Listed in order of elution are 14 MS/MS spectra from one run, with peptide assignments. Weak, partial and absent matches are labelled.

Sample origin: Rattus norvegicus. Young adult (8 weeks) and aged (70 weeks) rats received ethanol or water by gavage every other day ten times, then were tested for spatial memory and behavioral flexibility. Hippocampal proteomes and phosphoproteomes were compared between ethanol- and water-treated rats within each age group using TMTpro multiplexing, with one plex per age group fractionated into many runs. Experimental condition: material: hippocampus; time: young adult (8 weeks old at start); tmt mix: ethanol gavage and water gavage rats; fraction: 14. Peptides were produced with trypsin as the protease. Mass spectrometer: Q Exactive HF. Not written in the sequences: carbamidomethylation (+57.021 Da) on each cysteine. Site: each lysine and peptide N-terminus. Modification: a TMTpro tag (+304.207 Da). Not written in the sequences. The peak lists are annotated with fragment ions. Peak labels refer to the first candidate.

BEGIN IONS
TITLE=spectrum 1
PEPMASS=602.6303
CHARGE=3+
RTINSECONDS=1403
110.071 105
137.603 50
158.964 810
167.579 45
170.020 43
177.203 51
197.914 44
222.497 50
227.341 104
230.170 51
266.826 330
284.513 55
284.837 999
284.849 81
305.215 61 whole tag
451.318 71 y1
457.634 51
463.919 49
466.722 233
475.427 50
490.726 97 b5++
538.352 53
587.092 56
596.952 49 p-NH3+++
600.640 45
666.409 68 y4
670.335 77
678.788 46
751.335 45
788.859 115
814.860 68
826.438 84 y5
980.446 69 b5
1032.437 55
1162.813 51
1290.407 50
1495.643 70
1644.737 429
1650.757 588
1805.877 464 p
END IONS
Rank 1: DRCEDCSGAK
Probability: 90%
Alternatives: n/a
Modified residues: only the fixed ones
Molecular formula: C59[13C]14H122N18[15N]4O26S2
Calculated monoisotopic mass: 1804.8693 Da
Explained intensity: 16%
Protein's organism: Rattus norvegicus

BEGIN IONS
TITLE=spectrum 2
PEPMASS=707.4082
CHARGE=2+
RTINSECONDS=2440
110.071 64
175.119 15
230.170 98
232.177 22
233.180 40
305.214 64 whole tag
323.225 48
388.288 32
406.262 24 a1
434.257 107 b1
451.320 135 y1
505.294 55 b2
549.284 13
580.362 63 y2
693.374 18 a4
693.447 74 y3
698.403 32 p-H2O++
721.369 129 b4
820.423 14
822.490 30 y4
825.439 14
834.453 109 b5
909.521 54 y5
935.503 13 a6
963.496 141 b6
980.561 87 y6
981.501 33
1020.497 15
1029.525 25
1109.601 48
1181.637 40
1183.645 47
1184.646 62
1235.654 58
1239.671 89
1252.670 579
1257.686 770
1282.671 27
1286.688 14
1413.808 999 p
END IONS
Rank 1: EASELEK
Probability: 99%
Alternatives: n/a
Modified residues: only the fixed ones
Molecular formula: C49[13C]14H106N10[15N]4O21
Calculated monoisotopic mass: 1412.8008 Da
Explained intensity: 50%
Protein's organism: Rattus norvegicus

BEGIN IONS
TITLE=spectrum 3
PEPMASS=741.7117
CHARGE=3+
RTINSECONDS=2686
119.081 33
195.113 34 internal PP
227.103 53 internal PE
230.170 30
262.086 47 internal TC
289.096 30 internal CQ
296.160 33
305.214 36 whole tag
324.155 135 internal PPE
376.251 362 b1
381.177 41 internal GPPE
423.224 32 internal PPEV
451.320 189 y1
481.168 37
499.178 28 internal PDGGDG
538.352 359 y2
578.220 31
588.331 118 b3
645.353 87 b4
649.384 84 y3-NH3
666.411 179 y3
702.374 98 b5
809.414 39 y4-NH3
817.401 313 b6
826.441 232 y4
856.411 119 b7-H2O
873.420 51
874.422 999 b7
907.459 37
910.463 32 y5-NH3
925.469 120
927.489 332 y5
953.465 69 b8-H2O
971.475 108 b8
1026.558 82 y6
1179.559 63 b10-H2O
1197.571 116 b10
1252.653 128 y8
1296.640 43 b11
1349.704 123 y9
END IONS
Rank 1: APDGGDGPPEVTCQSK
Probability: 99%
Alternatives: n/a
Modified residues: only the fixed ones
Molecular formula: C81[13C]14H153N21[15N]4O33S
Calculated monoisotopic mass: 2222.1134 Da
Explained intensity: 93%
Protein's organism: Rattus norvegicus

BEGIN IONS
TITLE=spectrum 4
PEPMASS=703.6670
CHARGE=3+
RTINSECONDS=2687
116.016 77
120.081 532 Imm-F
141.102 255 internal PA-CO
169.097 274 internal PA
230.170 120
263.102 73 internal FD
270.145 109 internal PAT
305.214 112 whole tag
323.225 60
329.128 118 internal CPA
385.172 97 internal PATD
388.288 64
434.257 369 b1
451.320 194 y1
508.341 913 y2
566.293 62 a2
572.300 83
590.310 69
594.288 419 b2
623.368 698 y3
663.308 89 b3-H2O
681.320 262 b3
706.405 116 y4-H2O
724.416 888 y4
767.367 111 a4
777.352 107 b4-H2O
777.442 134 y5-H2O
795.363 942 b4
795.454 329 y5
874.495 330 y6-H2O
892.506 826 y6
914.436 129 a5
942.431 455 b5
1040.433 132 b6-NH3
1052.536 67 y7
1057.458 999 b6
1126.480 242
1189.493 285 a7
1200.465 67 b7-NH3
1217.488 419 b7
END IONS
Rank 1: ECSNFDCPATDGK
Probability: 99%
Alternatives: n/a
Modified residues: only the fixed ones
Molecular formula: C75[13C]14H139N19[15N]4O31S2
Calculated monoisotopic mass: 2107.9800 Da
Explained intensity: 94%
Protein's organism: Rattus norvegicus

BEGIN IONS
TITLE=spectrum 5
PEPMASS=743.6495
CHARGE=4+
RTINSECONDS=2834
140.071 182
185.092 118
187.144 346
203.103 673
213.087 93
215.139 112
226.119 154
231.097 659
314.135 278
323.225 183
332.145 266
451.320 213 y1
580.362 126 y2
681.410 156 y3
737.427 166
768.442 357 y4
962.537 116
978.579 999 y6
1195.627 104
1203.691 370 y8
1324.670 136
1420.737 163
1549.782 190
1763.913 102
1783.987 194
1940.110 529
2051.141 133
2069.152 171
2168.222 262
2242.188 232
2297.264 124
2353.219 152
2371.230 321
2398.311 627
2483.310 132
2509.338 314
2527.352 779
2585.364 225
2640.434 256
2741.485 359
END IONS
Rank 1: TETIETEVEPTPHPQPLSTEK
Probability: 90%
Alternatives: n/a
Modified residues: only the fixed ones
Molecular formula: C118[13C]14H213N27[15N]4O45
Calculated monoisotopic mass: 2970.5683 Da
Explained intensity: 20%

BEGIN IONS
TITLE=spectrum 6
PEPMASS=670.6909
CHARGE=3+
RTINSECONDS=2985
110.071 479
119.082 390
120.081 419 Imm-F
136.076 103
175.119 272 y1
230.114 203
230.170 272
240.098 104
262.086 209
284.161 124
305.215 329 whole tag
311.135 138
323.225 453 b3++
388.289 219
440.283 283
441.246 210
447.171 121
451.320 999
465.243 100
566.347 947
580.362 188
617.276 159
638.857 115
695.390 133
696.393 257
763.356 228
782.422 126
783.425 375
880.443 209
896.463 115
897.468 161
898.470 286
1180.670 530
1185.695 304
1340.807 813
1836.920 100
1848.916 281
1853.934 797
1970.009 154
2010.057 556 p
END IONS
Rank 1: ALREEAIQFSEEQR
Probability: 55%
Alternatives: n/a

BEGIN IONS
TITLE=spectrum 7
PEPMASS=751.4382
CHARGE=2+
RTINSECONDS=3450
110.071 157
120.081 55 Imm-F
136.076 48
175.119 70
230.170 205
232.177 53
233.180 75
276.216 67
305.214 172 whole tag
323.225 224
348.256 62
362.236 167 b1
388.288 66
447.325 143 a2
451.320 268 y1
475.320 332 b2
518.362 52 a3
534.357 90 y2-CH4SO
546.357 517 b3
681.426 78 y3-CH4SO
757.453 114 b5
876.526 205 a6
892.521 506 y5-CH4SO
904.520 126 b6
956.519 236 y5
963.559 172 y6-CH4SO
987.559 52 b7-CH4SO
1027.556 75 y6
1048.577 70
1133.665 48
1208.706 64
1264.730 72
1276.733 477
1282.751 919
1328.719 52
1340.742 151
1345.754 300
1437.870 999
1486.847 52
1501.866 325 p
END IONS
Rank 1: GLAPNFM(+15.99)K
Probability: 50%
Alternatives: GIAPNFM(+15.99)K (confidence 50%)

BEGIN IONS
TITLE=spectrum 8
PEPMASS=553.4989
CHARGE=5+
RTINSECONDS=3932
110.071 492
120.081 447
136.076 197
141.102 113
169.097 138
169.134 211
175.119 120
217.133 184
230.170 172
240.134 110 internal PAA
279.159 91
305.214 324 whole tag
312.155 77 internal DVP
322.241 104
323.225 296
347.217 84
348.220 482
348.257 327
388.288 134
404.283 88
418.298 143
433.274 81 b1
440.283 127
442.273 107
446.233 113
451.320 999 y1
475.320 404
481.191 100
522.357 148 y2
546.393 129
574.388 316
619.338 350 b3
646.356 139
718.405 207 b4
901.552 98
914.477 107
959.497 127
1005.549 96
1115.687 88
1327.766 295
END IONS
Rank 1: QADVPAAVTDAAATTPAAEDAAK
Probability: 60%
Alternatives: n/a

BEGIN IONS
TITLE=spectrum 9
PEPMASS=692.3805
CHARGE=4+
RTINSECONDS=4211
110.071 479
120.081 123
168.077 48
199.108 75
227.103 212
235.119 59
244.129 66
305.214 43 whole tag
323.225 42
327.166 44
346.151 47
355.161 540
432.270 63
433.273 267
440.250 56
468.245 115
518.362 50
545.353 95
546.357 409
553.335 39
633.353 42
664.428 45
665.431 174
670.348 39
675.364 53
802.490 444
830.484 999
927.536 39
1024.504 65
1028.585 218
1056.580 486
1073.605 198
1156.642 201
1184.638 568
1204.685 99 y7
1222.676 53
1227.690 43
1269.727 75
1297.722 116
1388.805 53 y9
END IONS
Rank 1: LTESSDEAAAVALPEEELKR
Probability: 60%
Alternatives: n/a

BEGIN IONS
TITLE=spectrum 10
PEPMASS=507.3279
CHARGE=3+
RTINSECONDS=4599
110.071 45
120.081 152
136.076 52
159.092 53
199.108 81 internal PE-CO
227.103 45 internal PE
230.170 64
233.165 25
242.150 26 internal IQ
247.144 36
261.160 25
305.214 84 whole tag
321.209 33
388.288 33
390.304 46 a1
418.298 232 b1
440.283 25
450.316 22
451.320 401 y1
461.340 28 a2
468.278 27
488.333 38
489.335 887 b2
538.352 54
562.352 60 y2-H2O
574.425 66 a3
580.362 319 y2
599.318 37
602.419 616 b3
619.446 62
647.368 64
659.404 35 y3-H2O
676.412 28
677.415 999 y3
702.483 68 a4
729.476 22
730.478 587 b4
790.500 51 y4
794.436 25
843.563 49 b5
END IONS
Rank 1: LAIQLPEK
Probability: 99%
Alternatives: n/a
Modified residues: only the fixed ones
Molecular formula: C58[13C]14H124N12[15N]4O18
Calculated monoisotopic mass: 1518.9631 Da
Explained intensity: 84%
Protein's organism: Rattus norvegicus

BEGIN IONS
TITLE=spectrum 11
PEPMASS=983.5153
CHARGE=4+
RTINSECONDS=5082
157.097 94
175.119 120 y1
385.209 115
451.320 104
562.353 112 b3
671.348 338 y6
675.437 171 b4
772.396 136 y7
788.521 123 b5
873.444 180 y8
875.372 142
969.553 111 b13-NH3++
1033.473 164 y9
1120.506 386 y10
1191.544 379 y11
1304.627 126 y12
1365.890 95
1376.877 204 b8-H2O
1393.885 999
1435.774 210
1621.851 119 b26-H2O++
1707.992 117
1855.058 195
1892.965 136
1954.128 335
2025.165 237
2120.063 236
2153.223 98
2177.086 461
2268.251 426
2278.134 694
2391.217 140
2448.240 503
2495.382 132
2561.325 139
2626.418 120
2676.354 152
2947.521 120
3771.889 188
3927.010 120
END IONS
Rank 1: SAVLISSKPGCFVAGADINMLASCTTPQEAAR
Probability: 90%
Alternatives: n/a
Modified residues: only the fixed ones
Molecular formula: C156[13C]14H282N42[15N]4O53S3
Calculated monoisotopic mass: 3930.0299 Da
Explained intensity: 30%

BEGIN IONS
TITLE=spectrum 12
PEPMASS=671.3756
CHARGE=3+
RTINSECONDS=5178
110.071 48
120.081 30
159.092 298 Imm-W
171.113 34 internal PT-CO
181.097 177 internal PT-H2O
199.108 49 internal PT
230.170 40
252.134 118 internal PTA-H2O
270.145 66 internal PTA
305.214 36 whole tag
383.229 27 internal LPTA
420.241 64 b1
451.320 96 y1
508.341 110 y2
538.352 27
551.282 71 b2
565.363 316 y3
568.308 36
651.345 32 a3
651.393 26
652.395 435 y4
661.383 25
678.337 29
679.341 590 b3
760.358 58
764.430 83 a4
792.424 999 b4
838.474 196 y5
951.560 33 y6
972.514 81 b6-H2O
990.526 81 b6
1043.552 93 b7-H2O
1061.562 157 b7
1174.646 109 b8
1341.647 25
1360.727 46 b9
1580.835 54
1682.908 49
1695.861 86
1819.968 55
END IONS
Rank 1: DMQLPTALWSGGK
Probability: 99%
Alternatives: n/a
Modified residues: only the fixed ones
Molecular formula: C78[13C]14H148N18[15N]4O25S
Calculated monoisotopic mass: 2011.1058 Da
Explained intensity: 88%
Protein's organism: Rattus norvegicus

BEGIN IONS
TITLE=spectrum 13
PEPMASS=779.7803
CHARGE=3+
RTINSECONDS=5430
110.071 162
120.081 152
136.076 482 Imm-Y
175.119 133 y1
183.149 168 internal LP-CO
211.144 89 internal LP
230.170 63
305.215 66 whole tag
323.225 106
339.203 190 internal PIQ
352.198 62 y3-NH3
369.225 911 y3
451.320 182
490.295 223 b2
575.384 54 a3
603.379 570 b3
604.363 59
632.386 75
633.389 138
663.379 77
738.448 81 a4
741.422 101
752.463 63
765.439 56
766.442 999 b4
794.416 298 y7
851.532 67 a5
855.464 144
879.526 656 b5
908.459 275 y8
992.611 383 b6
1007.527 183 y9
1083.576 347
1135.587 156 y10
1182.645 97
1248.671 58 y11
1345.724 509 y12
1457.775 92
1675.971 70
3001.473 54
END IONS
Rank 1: GQIYILPIQVNPVNDPPR
Probability: 99%
Alternatives: n/a
Modified residues: only the fixed ones
Molecular formula: C101[13C]7H174N26[15N]2O29
Calculated monoisotopic mass: 2336.3177 Da
Explained intensity: 76%
Protein's organism: Rattus norvegicus

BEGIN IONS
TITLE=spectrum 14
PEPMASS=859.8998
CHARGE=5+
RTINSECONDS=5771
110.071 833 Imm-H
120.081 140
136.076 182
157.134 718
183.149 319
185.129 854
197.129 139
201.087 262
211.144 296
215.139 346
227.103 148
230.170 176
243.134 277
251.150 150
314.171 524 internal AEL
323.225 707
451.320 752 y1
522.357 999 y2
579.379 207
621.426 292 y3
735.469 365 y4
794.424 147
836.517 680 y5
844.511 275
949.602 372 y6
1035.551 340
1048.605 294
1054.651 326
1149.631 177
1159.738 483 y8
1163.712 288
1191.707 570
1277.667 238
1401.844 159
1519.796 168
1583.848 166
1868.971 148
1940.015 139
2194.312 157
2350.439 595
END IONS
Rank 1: IAELEMGLLHLQQNIEIPEISLPIHPIITNVAK
Probability: 60%
Alternatives: n/a